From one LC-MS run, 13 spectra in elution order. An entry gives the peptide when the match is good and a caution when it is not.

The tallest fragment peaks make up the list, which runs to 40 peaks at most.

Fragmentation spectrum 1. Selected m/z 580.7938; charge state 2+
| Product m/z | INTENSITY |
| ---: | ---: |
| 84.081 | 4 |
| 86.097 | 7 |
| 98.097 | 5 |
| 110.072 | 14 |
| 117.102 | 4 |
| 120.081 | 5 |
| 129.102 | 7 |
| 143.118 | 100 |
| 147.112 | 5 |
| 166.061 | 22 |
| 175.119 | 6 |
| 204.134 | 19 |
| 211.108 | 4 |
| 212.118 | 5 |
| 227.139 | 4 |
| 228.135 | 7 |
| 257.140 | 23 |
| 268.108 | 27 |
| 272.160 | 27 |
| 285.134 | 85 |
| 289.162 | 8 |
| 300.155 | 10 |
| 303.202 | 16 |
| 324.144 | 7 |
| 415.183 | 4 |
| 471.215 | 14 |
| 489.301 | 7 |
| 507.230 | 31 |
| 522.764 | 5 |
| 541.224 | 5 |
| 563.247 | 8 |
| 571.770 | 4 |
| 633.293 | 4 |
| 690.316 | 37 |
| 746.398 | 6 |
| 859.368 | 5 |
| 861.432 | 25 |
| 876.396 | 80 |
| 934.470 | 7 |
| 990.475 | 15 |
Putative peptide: (cam)-LEDEQSVVGK (good, 85%)
Share of listed intensity explained: 37%
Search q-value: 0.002
Ion assignments: 147.112: y1, 204.134: y2, 303.202: y3, 489.301: y5, 746.398: y7, 861.432: y8, 990.475: y9, 300.155: b2, 415.183: b3, 129.102: y1-18, 143.118: a1, 272.160: a2, 84.081: imm K-17, 86.097: imm L/I

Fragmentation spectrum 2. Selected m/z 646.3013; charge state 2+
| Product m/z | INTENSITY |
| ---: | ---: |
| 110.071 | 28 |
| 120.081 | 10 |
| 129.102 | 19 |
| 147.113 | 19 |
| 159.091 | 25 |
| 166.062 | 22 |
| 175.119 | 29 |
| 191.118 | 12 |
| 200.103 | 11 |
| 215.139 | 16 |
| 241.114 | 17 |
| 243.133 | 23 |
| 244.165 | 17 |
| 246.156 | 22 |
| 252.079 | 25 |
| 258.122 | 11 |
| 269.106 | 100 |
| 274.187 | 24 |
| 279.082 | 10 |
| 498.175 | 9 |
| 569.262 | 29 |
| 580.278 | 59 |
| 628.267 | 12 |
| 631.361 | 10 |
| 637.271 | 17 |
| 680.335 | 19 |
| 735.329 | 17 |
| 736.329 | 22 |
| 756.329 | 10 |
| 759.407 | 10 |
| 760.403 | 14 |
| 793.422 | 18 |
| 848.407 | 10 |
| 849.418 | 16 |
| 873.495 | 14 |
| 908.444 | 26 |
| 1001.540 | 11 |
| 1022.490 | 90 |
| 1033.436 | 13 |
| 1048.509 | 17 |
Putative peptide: MHNDIYNEVR isolated at M+1 (firm, 99%)
Share of listed intensity explained: 47%
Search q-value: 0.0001
Ion assignments: 175.119: y1, 274.187: y2, 680.335: y5, 793.422: y6, 908.444: y7, 1022.490: y8, 580.278: y9^2, 269.106: b2, 498.175: b4, 241.114: a2, 110.071: imm H

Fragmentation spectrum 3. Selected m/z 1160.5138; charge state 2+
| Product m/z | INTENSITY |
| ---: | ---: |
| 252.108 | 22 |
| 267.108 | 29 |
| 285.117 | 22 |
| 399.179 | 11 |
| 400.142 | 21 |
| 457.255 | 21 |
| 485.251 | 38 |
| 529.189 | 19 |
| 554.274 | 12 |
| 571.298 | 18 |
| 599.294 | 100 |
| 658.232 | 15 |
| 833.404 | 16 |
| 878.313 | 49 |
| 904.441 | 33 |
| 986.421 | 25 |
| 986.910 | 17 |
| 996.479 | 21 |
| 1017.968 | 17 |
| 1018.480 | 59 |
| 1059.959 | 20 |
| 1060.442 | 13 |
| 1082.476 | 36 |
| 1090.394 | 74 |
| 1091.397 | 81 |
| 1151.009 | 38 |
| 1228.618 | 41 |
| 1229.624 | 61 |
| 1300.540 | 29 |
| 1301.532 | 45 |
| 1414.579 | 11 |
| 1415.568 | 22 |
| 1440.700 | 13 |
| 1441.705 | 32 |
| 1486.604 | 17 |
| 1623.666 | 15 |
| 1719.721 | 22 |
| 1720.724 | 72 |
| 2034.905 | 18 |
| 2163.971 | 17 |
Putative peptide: SLFHNPHANPLPDGYEEDEH isolated at M+2 (firm, 99%)
Share of listed intensity explained: 77%
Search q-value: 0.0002
Ion assignments: 285.117: y2, 400.142: y3, 529.189: y4, 658.232: y5, 878.313: y7, 1090.394: y9, 1300.540: y11, 1414.579: y12, 1719.721: y15, 485.251: b4, 599.294: b5, 833.404: b7, 904.441: b8, 1018.480: b9, 1228.618: b11, 1440.700: b13, 267.108: y2-18, 457.255: a4, 571.298: a5, 252.108: int HN, 399.179: int FHN, 1091.397: y9 13C, 1229.624: b11 13C, 1301.532: y11 13C, 1441.705: b13 13C, 1720.724: y15 13C

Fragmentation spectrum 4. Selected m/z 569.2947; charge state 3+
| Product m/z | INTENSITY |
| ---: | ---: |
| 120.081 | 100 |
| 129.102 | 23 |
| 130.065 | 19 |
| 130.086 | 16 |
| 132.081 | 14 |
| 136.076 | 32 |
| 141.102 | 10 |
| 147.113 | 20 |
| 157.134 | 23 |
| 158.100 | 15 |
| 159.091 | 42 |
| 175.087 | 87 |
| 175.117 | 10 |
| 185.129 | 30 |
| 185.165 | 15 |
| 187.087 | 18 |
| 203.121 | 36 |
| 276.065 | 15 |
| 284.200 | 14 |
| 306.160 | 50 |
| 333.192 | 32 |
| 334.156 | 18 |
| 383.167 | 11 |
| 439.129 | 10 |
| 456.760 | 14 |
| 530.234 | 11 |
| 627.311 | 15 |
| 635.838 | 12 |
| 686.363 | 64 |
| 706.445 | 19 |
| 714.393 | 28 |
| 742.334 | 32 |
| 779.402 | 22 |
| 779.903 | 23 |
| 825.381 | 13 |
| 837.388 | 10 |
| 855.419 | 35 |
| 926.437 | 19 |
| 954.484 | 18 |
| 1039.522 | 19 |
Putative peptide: FWTSGHFKPANVWK isolated at M+1 (good, 90%)
Share of listed intensity explained: 46%
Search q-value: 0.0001
Ion assignments: 147.113: y1, 333.192: y2, 714.393: y6, 635.838: y11^2, 686.363: y12^2, 779.402: y13^2, 334.156: b2, 129.102: y1-18, 130.086: y1-17, 306.160: a2, 383.167: int TSGH, 120.081: imm F, 159.091: imm W, 779.903: y13^2 13C

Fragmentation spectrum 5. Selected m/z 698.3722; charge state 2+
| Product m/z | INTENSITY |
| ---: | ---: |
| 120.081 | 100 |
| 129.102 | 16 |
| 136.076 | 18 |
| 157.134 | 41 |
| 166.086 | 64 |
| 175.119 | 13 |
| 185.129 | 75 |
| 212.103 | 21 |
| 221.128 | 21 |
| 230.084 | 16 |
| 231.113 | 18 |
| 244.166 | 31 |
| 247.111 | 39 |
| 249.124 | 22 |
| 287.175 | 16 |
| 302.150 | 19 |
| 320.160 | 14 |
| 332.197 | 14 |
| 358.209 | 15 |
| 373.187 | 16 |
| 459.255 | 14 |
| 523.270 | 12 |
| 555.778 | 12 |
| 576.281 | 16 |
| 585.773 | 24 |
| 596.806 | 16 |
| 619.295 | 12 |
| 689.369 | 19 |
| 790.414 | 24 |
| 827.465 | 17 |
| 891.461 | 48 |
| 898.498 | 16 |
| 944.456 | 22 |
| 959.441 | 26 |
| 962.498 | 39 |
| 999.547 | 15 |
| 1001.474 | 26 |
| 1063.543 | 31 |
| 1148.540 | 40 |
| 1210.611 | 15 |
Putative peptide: unknown

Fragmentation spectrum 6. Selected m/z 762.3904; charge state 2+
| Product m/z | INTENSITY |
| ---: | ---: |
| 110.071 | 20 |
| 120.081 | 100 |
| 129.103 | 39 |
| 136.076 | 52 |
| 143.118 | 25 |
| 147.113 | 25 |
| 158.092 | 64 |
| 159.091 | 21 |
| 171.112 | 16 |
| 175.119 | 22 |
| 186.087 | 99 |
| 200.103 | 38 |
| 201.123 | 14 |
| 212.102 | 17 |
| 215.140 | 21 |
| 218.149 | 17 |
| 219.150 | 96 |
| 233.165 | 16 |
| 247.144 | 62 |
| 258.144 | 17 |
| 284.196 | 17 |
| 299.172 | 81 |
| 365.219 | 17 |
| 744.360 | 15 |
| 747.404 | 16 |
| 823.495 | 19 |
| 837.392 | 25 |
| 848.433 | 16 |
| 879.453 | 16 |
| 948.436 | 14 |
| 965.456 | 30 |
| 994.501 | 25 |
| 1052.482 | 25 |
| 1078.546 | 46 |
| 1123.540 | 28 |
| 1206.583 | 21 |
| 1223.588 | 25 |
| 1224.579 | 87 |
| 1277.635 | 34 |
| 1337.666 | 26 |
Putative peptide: FVAQLQS(fo)EDIFAK (good, 85%)
Share of listed intensity explained: 46%
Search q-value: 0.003
Ion assignments: 147.113: y1, 218.149: y2, 365.219: y3, 837.392: y7, 965.456: y8, 1078.546: y9, 1206.583: y10, 1277.635: y11, 247.144: b2, 129.103: y1-18, 201.123: y2-17, 948.436: y8-17, 219.150: a2, 299.172: int VAQ, 120.081: imm F

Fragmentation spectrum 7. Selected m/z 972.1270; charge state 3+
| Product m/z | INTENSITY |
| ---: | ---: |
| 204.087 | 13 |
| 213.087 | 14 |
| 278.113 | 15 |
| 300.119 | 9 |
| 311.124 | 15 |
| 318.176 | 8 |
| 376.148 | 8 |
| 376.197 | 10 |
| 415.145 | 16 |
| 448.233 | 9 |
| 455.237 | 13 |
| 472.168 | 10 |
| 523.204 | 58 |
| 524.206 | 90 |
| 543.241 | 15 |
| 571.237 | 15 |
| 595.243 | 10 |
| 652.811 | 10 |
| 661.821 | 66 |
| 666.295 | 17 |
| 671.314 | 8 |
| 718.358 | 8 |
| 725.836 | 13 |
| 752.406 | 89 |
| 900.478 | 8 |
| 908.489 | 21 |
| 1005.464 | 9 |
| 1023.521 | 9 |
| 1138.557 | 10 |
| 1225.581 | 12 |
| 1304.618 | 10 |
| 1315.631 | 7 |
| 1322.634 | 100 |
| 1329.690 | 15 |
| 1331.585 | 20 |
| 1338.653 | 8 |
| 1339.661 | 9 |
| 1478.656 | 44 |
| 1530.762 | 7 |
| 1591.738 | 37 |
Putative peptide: YNAC(cam)LWLHSDAFIPSDDGVPSLHGNK isolated at M+1 (good, 90%)
Share of listed intensity explained: 62%
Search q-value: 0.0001
Ion assignments: 318.176: y3, 455.237: y4, 752.406: y7, 908.489: y9, 1023.521: y10, 1138.557: y11, 1225.581: y12, 1322.634: y13, 661.821: y13^2, 718.358: y14^2, 278.113: b2, 1331.585: b11, 666.295: b11^2, 1478.656: b12, 1591.738: b13, 1304.618: y13-18, 652.811: y13-18^2, 300.119: int PSD, 415.145: int PSDD, 472.168: int PSDDG, 571.237: int PSDDGV

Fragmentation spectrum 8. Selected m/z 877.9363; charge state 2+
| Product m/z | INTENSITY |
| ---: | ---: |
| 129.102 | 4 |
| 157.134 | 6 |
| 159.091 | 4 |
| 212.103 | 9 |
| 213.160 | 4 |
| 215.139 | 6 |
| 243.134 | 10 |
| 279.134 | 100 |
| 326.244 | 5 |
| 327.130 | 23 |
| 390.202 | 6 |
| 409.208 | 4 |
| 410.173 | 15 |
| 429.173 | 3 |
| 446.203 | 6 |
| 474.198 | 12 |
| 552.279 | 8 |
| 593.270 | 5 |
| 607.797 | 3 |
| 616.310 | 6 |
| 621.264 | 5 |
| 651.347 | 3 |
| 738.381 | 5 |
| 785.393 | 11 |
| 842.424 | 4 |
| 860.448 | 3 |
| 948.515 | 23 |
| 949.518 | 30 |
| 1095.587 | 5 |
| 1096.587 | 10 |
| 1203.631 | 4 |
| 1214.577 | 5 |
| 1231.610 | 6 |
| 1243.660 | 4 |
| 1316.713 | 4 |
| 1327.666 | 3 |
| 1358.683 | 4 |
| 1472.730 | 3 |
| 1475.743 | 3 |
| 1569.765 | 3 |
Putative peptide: DPLTITEVMSYDELK isolated at M+1 (tentative, 60%)
Ion assignments: 1214.577: y10, 1327.666: y11, 129.102: y1-18, 409.208: b4-18

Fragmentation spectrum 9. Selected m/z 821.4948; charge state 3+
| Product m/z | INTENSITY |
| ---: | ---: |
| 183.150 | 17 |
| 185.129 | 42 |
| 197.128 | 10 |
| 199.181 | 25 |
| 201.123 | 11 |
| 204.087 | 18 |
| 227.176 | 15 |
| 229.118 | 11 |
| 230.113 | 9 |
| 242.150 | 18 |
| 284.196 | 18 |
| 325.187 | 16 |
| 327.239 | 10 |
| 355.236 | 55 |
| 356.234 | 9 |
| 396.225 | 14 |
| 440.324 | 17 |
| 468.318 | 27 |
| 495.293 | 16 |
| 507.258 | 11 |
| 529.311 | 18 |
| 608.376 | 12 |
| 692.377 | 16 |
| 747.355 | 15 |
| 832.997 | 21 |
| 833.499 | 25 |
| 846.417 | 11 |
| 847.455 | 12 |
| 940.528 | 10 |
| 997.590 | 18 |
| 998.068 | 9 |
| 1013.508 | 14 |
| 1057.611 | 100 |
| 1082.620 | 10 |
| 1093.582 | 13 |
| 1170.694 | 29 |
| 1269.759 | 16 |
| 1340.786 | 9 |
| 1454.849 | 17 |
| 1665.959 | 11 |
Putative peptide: ALIGIITNPINAVIPIAC(cam)EVLKK isolated at M+2 (good, 95%)
Share of listed intensity explained: 72%
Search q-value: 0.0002
Ion assignments: 847.455: y7, 1057.611: y9, 529.311: y9^2, 1170.694: y10, 1269.759: y11, 1340.786: y12, 1454.849: y13, 832.997: y15^2, 940.528: y17^2, 185.129: b2, 355.236: b4, 468.318: b5, 327.239: a4, 440.324: a5, 199.181: int LI-28, 201.123: int EV-28, 227.176: int LI, 229.118: int EV, 284.196: int LIG, 325.187: int NPI, 396.225: int PINA, 495.293: int PINAV, 608.376: int PINAVI, 833.499: y15^2 13C

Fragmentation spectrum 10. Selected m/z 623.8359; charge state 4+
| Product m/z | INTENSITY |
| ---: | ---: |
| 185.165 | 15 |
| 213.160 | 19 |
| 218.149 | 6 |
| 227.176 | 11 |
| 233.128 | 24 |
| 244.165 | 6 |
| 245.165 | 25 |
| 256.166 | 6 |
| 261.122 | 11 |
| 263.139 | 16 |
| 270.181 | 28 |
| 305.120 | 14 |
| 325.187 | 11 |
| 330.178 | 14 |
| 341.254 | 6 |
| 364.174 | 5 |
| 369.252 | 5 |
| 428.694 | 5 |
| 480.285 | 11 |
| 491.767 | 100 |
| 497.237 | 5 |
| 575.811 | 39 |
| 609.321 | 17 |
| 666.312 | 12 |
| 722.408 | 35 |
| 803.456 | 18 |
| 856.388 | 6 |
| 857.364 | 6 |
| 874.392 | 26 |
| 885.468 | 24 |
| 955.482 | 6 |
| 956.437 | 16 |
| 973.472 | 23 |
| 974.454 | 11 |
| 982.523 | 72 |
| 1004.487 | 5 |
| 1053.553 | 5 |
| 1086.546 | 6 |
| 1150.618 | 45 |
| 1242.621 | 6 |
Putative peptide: GPINDFTEVIVGVPAPYLEYVAK isolated at M+1 (firm, 99%)
Share of listed intensity explained: 82%
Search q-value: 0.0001
Ion assignments: 218.149: y2, 480.285: y4, 609.321: y5, 722.408: y6, 885.468: y7, 982.523: y8, 491.767: y8^2, 1053.553: y9, 1150.618: y10, 575.811: y10^2, 497.237: b5, 874.392: b8, 973.472: b9, 1086.546: b10, 1242.621: b12, 856.388: b8-18, 857.364: b8-17, 956.437: b9-17, 185.165: int VI-28, 213.160: int VI, 233.128: int PY-28, 256.166: int VGV, 261.122: int PY, 263.139: int YV, 270.181: int IVG, 325.187: int PIN, 369.252: int VIVG, 666.312: int PYLEY

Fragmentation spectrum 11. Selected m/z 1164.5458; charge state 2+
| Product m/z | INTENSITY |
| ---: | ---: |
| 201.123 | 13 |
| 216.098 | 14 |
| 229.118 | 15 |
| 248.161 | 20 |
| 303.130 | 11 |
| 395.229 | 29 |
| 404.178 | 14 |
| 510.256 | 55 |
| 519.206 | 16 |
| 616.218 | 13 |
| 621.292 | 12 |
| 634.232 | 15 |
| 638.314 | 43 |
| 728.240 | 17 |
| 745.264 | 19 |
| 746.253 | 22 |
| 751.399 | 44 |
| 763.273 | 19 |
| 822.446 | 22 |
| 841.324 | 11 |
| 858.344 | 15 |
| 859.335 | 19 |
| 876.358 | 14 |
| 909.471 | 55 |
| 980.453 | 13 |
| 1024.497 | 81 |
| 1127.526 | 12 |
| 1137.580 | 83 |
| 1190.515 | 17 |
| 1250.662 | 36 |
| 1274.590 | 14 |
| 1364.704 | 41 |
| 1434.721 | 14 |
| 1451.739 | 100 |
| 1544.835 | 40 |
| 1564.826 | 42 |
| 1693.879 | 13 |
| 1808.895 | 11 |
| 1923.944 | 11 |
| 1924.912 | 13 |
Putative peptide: TSNTDDELSNLLDSALQDFTK isolated at M+1 (firm, 99%)
Share of listed intensity explained: 86%
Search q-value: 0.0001
Ion assignments: 248.161: y2, 395.229: y3, 510.256: y4, 638.314: y5, 751.399: y6, 909.471: y8, 1024.497: y9, 1137.580: y10, 1250.662: y11, 1364.704: y12, 1451.739: y13, 1564.826: y14, 1693.879: y15, 1808.895: y16, 303.130: b3, 404.178: b4, 519.206: b5, 634.232: b6, 763.273: b7, 876.358: b8, 1190.515: b11, 621.292: y5-17, 1434.721: y13-17, 616.218: b6-18, 745.264: b7-18, 746.253: b7-17, 858.344: b8-18, 859.335: b8-17, 201.123: int LS, 216.098: int NT, 229.118: int LD

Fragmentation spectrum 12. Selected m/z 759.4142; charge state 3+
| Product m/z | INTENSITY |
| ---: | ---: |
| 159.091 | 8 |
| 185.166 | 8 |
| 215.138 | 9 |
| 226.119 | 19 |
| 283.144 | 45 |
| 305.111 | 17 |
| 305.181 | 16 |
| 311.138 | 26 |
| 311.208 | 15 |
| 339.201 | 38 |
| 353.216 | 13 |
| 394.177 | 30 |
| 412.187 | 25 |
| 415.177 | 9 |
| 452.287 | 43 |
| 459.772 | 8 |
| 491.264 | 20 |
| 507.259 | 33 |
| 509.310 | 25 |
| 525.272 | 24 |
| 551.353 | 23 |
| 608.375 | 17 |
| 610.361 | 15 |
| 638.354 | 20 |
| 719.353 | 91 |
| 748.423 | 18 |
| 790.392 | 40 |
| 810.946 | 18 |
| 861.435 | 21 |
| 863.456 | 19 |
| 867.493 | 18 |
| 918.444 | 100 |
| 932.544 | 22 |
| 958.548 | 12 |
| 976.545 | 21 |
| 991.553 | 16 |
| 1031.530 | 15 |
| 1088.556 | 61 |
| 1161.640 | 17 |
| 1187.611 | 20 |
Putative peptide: FYTLIPAGILVGIGAAPMWASK (good, 90%)
Share of listed intensity explained: 83%
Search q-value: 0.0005
Ion assignments: 305.181: y3, 491.264: y4, 719.353: y6, 790.392: y7, 861.435: y8, 918.444: y9, 1031.530: y10, 1088.556: y11, 1187.611: y12, 311.138: b2, 412.187: b3, 525.272: b4, 638.354: b5, 863.456: b8, 976.545: b9, 810.946: y17-18^2, 867.493: y18-18^2, 394.177: b3-18, 507.259: b4-18, 958.548: b9-18, 283.144: a2, 610.361: a5, 215.138: int TL, 226.119: int PAG, 339.201: int IPAG, 415.177: int PMW, 452.287: int PAGIL, 551.353: int PAGILV, 159.091: imm W

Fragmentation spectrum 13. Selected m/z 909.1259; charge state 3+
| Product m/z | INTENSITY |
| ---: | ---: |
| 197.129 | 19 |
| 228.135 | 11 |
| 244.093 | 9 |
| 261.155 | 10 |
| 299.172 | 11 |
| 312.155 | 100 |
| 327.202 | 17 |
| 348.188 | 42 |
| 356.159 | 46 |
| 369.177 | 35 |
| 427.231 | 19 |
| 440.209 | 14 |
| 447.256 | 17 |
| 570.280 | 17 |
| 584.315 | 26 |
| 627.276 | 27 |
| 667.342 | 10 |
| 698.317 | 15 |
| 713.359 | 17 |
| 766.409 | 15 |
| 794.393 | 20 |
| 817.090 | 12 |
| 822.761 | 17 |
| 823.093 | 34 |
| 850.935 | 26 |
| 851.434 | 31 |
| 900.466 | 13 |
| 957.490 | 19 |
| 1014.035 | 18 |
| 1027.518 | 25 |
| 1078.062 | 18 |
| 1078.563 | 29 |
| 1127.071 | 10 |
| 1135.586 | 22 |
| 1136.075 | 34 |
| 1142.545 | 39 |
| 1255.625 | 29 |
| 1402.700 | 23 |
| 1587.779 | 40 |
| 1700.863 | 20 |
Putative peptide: unknown

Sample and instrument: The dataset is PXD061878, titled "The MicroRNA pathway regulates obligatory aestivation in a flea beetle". The sample under study is from Psylliodes chrysocephalus. The sample: material: whole body, adult females (pool of 4). For digestion, trypsin was used. The mass spectrometer used was Q Exactive, with HCD as the fragmentation method.